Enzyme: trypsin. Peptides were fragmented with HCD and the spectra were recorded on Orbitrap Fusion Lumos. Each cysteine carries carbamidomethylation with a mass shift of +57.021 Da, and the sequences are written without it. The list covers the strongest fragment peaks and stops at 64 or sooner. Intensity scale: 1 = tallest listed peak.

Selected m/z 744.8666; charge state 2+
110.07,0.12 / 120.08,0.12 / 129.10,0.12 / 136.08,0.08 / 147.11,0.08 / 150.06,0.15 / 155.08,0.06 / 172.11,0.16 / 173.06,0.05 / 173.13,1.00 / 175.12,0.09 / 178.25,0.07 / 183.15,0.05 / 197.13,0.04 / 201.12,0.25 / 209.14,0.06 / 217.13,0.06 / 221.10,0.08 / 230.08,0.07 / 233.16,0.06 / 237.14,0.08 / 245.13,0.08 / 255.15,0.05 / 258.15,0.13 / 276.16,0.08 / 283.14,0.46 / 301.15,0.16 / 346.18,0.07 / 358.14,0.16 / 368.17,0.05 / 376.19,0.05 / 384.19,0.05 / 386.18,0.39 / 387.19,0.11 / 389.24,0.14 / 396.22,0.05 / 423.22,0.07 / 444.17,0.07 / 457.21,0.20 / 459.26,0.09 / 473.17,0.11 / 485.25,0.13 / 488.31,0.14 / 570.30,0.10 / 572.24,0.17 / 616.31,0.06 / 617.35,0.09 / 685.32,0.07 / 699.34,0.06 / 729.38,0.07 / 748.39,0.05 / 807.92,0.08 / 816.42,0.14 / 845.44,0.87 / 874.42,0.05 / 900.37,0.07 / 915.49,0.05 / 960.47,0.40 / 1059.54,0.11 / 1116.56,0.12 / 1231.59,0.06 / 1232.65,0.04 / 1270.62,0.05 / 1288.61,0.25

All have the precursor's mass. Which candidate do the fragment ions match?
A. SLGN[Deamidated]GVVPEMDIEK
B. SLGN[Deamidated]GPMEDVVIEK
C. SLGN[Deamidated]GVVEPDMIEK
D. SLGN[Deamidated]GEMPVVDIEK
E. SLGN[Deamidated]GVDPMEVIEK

(E)
Match counts for b and y ions: 10 for A, 10 for B, 10 for C, 9 for D and 15 for E.

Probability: 99%
Fragment matches: 129.10 [y1-H2O] | 147.11 [y1] | 173.06 [int(GN[Deamidated])] | 173.13 [a2] | 201.12 [b2] | 230.08 [int(GN[Deamidated]G)] | 258.15 [b3] | 276.16 [y2] | 358.14 [int(PME)] | 389.24 [y3] | 423.22 [y7 2+] | 457.21 [int(PMEV)] | 473.17 [int(DPME)] | 488.31 [y4] | 570.30 [int(PMEVI)] | 617.35 [y5] | 748.39 [y6] | 845.44 [y7] | 960.47 [y8] | 1059.54 [y9] | 1116.56 [y10] | 1231.59 [y11] | 1288.61 [y12]